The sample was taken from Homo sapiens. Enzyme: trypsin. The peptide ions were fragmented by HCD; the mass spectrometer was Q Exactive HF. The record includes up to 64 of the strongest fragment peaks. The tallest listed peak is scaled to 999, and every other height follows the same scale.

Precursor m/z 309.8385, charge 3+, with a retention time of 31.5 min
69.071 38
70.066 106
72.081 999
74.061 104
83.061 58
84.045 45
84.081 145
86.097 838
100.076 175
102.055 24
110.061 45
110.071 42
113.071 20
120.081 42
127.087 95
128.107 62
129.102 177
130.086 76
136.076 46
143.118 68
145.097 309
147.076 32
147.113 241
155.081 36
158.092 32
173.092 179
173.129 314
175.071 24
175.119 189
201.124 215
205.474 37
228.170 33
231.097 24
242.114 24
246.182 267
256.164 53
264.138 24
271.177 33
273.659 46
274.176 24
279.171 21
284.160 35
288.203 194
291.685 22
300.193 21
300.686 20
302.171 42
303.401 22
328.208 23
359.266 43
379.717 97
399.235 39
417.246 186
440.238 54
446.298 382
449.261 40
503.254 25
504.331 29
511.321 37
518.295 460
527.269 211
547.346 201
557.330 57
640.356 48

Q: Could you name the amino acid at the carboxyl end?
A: Arginine, i.e. R.

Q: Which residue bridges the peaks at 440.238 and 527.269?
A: Subtraction gives 87.031, which matches the residue mass of serine (S) (87.032).

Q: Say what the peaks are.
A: 175.12: y1 +R, 440.24: y4 +GAH, 527.27: y5 +S, 264.14: y5^2, 640.36: y6 +L, 201.12: b2 +IS, 158.09: y1-NH3, 173.13: a2, 86.10: L/I immonium, 110.07: H immonium

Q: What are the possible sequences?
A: ISSLSGAHR
Chance of being right: 98%

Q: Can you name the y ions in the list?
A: y1, y4, y5 and y6.

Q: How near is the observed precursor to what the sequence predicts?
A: The theoretical value, m/z 309.8384, yields a relative error of +0.3 ppm.

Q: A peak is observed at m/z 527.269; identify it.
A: The ion y5 gives the peak at m/z 527.269; it corresponds to the last 5 residues (SGAHR), charge 1+.

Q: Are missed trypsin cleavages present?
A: It has none.